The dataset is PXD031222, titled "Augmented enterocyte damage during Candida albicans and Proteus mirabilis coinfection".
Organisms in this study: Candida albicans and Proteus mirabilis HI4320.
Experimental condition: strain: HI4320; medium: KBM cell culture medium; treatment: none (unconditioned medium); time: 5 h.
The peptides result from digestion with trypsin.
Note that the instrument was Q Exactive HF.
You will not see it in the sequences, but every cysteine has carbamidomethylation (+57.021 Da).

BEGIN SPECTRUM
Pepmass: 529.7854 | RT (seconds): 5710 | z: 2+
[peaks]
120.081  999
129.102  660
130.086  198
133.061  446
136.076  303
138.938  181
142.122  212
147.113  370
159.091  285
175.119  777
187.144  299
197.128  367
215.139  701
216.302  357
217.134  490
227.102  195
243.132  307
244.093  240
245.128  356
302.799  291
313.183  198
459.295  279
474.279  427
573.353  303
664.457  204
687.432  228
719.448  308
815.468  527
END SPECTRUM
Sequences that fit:
- DQELVWIR [0.95]
Mods: none
Molecular formula: C48H75N13O14
Mass error: +0.6 ppm
Matched intensity: 24%
Cleavages seen: 4 of 7
Annotated peaks:
159.091,Imm-W
175.119,y1
244.093,b2
474.279,y3
573.353,y4
815.468,y6